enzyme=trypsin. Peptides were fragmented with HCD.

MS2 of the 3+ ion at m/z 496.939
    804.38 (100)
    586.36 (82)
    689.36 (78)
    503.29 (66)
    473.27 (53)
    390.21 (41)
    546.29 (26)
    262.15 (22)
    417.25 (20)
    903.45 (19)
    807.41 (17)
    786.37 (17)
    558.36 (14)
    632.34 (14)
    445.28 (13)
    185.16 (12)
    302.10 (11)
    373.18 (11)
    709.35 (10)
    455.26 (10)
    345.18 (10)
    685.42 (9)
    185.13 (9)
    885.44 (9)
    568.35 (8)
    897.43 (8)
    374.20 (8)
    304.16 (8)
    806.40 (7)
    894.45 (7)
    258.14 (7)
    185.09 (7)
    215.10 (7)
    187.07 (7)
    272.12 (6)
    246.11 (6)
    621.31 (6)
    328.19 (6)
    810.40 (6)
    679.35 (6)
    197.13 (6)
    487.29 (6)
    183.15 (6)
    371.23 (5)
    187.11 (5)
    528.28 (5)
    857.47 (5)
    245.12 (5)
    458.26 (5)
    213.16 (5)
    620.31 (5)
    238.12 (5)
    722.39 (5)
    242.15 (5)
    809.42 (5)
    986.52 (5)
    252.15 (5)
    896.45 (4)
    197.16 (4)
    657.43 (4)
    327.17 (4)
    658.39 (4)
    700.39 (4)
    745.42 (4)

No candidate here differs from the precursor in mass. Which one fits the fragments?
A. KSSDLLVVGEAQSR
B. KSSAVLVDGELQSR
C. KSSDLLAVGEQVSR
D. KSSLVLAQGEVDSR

Choose B, KSSAVLVDGELQSR. Tally of matched b and y ions: 2 for A, 14 for B, 1 for C and 1 for D.

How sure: near certain, 99%
Peak identities:
262.15: y2+ +SR
390.21: y3+ +Q
503.29: y4+ +L
252.15: y4++
632.34: y5+ +E
689.36: y6+ +G
804.38: y7+ +D
903.45: y8+ +V
374.20: b4+
473.27: b5+ +V
586.36: b6+ +L
685.42: b7+ +V
857.47: b9+ +DG
986.52: b10+ +E
245.12: y2-NH3+
373.18: y3-NH3+
786.37: y7-H2O+
885.44: y8-H2O+
455.26: b5-H2O+
568.35: b6-H2O+
445.28: a5+
558.36: a6+
657.43: a7+
185.16: internal VL-CO
187.07: internal GE
187.11: internal VD-CO
213.16: internal VL
215.10: internal VD
242.15: internal LQ
246.11: internal SSA
258.14: internal SAV
272.12: internal VDG
302.10: internal DGE
328.19: internal LVD
345.18: internal SSAV
371.23: internal SAVL